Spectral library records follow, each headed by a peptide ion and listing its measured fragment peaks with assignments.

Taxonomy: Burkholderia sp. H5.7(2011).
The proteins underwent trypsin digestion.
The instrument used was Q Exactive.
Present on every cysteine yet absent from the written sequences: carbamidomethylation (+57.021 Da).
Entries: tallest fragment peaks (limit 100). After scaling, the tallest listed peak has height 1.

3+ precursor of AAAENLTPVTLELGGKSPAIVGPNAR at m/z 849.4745
[175.120,0.05] <y1>
[197.128,0.03] <int(PV)>
[201.087,0.15] <int(AE)>
[214.119,0.18] <b3>
[244.092,0.04] <int(EN)>
[272.125,0.04] <int(AAE)>
[280.166,0.03] <int(TPV-H2O)>
[298.176,0.04] <int(TPV)>
[303.655,0.08]
[315.130,0.16] <int(AEN)>
[315.165,0.05] <a4>
[343.162,0.09] <b4>
[357.174,0.03] <int(ENL)>
[400.220,0.03]
[412.185,0.03]
[440.178,0.13] <b5-NH3>
[454.228,0.03]
[457.260,0.04] <y4>
[482.222,0.03]
[514.272,0.17] <y5>
[525.266,0.10]
[540.305,0.05] <int(PVTLE)>
[553.263,0.05] <b6-NH3>
[570.286,0.04] <b6>
[613.340,0.15] <y6>
[653.391,0.03]
[654.313,0.05] <b7-NH3>
[671.327,0.04] <b7>
[726.735,0.03]
[733.912,0.03]
[736.411,0.03]
[754.435,0.03]
[789.948,0.04] <y16++>
[790.439,0.04]
[840.478,0.16] <y17++>
[844.782,0.03]
[894.522,0.33] <y9>
[895.515,0.17]
[930.004,0.03]
[938.538,1.00] <y19++>
[967.535,0.04] <b20++>
[980.551,0.05] <y20-NH3++>
[981.542,0.35] <y10>
[989.062,0.55] <y20++>
[1040.020,0.05]
[1045.592,0.14] <b22++>
[1046.111,0.21]
[1058.535,0.09]
[1102.615,0.15] <y22++>
[1103.131,0.20]
[1109.637,0.05] <y11>
[1158.640,0.03] <y23-NH3++>
[1159.550,0.03]
[1166.642,0.12] <y12>
[1167.652,0.17] <y12 13C>
[1203.171,0.04]
[1223.681,0.31] <y13>
[1243.694,0.03]
[1336.756,0.13] <y14>
[1465.799,0.14] <y15>
[1578.867,0.04] <y16>
[1679.917,0.03] <y17>
Certainty: near certain

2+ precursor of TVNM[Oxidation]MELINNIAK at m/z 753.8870
[129.102,0.79] <y1-H2O>
[136.076,0.16]
[147.113,0.50] <y1>
[173.128,1.00] <a2>
[201.123,0.28] <b2>
[207.881,0.97]
[218.149,0.23] <y2>
[262.085,0.50] <int(NM[Oxidation])>
[303.665,0.35]
[315.165,0.27] <b3>
[331.234,0.15] <y3>
[385.219,0.16]
[462.196,0.18] <b4>
[522.160,0.17]
[559.314,0.52] <y5>
[626.976,0.15]
[672.400,0.50] <y6>
[785.479,0.66] <y7>
[914.526,0.54] <y8>
[1045.554,0.70] <y9>
[1242.653,0.16]
[1306.616,0.16] <y11>
Certainty: near certain

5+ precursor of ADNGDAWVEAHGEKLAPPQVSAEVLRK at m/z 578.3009
[199.180,0.10]
[201.124,0.39]
[211.145,0.17]
[214.155,0.11]
[215.140,0.07]
[226.119,0.08]
[227.176,0.07]
[230.077,0.08]
[242.151,0.07]
[246.181,0.25]
[249.161,0.08]
[258.124,0.09]
[270.074,0.06]
[272.172,0.10]
[284.197,0.06]
[287.100,0.10] <int(DNG)>
[295.104,0.06]
[323.173,0.08] <int(PPQ)>
[358.136,0.05] <b4>
[371.718,0.07]
[385.098,0.06]
[391.220,0.11]
[401.744,0.09] <y7++>
[408.575,0.14] <y11+++>
[416.300,0.10] <y3>
[438.128,0.08]
[451.277,0.07] <y8++>
[456.138,0.07] <b5-NH3>
[458.312,0.06]
[472.752,0.19]
[474.234,0.06]
[490.251,0.06]
[513.278,0.06]
[515.369,0.12] <y4>
[516.777,0.05]
[529.293,0.06]
[548.318,0.10]
[563.833,0.19] <y10++>
[573.311,0.08]
[612.360,0.79] <y11++>
[620.350,0.07] <y17+++>
[624.322,0.12]
[629.331,0.12]
[644.037,0.08] <y18+++>
[644.390,0.32]
[645.383,0.06]
[647.877,0.07] <y12++>
[673.855,0.18]
[678.869,0.06]
[681.373,0.09]
[687.050,0.18] <y19+++>
[701.330,0.06]
[702.347,0.07]
[715.455,0.21] <y6>
[716.448,0.08]
[720.073,0.34] <y20+++>
[724.379,0.05]
[731.368,0.18]
[733.372,0.09]
[739.384,0.05]
[741.430,0.14]
[742.428,0.22]
[753.396,0.07]
[758.388,0.07]
[766.887,1.00]
[781.431,0.15]
[782.104,0.11] <y21+++>
[782.432,0.27] <y21+++ 13C>
[786.420,0.06]
[800.413,0.06]
[802.481,0.52] <y7>
[805.781,0.09] <y22+++>
[806.430,0.07]
[816.414,0.06]
[831.393,0.06]
[832.439,0.11]
[836.425,0.11]
[841.457,0.10]
[844.491,0.06]
[861.501,0.06] <y16++>
[863.121,0.05] <y24+++>
[871.470,0.11]
[879.464,0.09]
[901.552,0.27] <y8>
[914.522,0.09]
[928.484,0.11]
[930.517,0.06]
[935.498,0.11]
[944.496,0.23]
[945.513,0.19]
[970.536,0.07]
[1029.601,0.07] <y9>
[1030.586,0.06]
[1056.554,0.08]
[1073.580,0.07]
[1121.573,0.07]
[1126.660,0.18] <y10>
[1223.711,0.12] <y11>
[1247.628,0.05]
[1287.590,0.15]
Certainty: near certain

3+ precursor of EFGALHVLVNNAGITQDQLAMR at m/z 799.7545
[175.120,0.24] <y1>
[186.088,0.08] <int(NA)>
[187.072,0.03]
[187.145,0.03] <int(IT-CO)>
[197.128,0.04] <int(IT-H2O)>
[199.181,0.40]
[201.124,0.04]
[215.140,0.08] <int(IT)>
[227.176,0.80]
[228.135,0.05]
[229.093,0.13] <int(NN)>
[229.118,0.04]
[230.115,0.10] <int(TQ)>
[231.115,0.03]
[242.150,0.03] <int(QL)>
[244.093,0.13] <int(QD)>
[246.157,0.03]
[249.122,0.16] <a2>
[259.107,0.03] <b2-H2O>
[272.164,0.05]
[284.196,0.05]
[295.237,0.04]
[303.656,0.05]
[306.160,0.14] <y2>
[328.160,0.03] <b6++>
[340.260,0.46]
[341.222,0.04]
[357.178,0.12] <int(DQL)>
[377.196,0.16] <y3>
[387.168,0.03] <b4-H2O>
[397.280,0.04]
[422.211,0.03] <y7-H2O++>
[470.260,0.09]
[481.746,0.04] <y8++>
[490.279,0.08] <y4>
[580.302,0.04]
[583.344,0.08]
[589.308,0.03] <b11-NH3++>
[598.315,0.05]
[616.317,0.03]
[618.340,0.27] <y5>
[624.830,0.03] <b12-NH3++>
[625.343,0.03]
[633.330,0.03] <b12++>
[633.833,0.03] <b12++ 13C>
[643.307,0.04]
[653.331,0.04] <b13-NH3++>
[655.319,0.09] <b6>
[662.351,0.03]
[706.387,0.24]
[708.375,0.03]
[726.387,0.03]
[733.365,0.41] <y6>
[735.363,0.04]
[736.374,0.13] <b7-H2O>
[738.409,0.03]
[754.388,0.20] <b7>
[791.917,0.03]
[794.413,0.03]
[805.455,0.03]
[844.408,0.09] <y7-NH3>
[849.466,0.14] <b8-H2O>
[861.425,0.43] <y7>
[863.424,0.04]
[867.456,0.12] <b8>
[868.464,0.13] <b8 13C>
[890.464,0.03] <b17++>
[902.516,0.62]
[903.514,0.80]
[945.458,0.04] <y8-NH3>
[948.521,0.11] <b9-H2O>
[962.476,1.00] <y8>
[965.399,0.04]
[966.559,0.15] <b9>
[967.539,0.10]
[968.559,0.04]
[1031.552,0.04]
[1032.546,0.09] <y19++>
[1063.579,0.08]
[1075.557,0.10] <y9>
[1080.591,0.15] <b10>
[1088.573,0.14]
[1089.576,0.29]
[1115.561,0.04] <y10-NH3>
[1132.582,0.52] <y10>
[1145.600,0.43]
[1146.600,1.00]
[1176.609,0.05] <b11-H2O>
[1177.596,0.04] <b11-NH3>
[1194.602,0.04]
[1203.616,0.05] <y11>
[1226.622,0.04]
[1258.674,0.09]
[1259.682,0.40]
[1265.679,0.05] <b12>
[1305.659,0.13] <b13-NH3>
[1322.682,0.18] <b13>
[1323.687,0.19] <b13 13C>
[1325.689,0.04]
[1372.753,0.10]
Certainty: near certain